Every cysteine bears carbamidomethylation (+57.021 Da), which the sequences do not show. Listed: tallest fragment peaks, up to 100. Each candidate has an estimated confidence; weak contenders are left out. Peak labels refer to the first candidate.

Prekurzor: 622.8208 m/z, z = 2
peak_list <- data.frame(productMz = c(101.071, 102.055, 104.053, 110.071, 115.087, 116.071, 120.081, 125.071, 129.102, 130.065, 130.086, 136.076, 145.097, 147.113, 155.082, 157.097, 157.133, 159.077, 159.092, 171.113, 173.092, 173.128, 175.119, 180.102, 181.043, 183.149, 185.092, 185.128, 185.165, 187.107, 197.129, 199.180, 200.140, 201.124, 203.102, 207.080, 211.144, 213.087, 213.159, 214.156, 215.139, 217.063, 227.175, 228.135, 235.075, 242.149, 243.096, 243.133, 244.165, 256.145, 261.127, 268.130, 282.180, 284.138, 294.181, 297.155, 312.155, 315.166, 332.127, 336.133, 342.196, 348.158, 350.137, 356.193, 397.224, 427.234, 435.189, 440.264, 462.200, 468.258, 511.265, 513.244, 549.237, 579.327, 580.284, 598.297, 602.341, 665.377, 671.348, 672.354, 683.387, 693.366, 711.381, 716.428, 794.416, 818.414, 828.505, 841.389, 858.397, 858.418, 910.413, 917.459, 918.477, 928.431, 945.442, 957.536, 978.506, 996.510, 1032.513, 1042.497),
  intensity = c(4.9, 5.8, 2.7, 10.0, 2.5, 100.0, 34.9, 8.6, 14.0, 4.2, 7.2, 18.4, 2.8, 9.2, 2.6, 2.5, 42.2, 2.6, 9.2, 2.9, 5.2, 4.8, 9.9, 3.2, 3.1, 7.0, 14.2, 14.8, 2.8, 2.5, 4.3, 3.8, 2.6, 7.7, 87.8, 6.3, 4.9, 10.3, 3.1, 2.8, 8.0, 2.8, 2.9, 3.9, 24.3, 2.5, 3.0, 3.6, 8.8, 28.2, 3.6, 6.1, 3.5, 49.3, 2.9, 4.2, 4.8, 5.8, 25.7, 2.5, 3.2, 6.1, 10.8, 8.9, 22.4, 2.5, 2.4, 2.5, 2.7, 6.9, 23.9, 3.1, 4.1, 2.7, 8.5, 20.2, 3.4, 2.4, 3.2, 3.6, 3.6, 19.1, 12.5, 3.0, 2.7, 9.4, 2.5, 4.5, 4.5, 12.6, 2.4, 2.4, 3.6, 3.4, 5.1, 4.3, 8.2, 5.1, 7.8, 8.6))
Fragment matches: 104.05 is imm M; 116.07 is y1; 157.13 is a2; 159.09 is imm W; 185.09 is y2-18; 185.13 is b2; 203.10 is y2; 282.18 is b3; 297.16 is int LNS-18; 315.17 is int LNS; 332.13 is y3-18; 348.16 is int SIM[+15.9949]; 350.14 is y3; 397.22 is int LPW; 435.19 is int SIM[+15.9949]S; 440.26 is a4; 462.20 is int NSIM[+15.9949]; 468.26 is b4; 511.27 is int PWLN; 598.30 is int PWLNS; 711.38 is int PWLNSI; 945.44 is y8-18; 996.51 is y9-64; 1042.50 is y9-18
Peptide candidates: {"ALPWLNSIM[+15.9949]SP": "99%"}
Mods: oxidation on M9
Molecular formula: C57H89N13O16S
Matched intensity: 46%
Cleavages seen: 6 of 10
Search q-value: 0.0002
Protein: Protein Z, vitamin K-dependent plasma glycoprotein a (proza, F1Q5S2)
Location: 416-426
Taxon: Danio rerio
Precursor neutral mass: 1243.627 Da
Residues the ladder does not order: A1-L2, L5-I8

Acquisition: Taxonomy: Danio rerio. Sample details: material: larval heads. The digesting enzyme was trypsin. Run on Q Exactive. Multiply charged fragments may be listed at their singly charged m/z, since the data were charge-deconvoluted.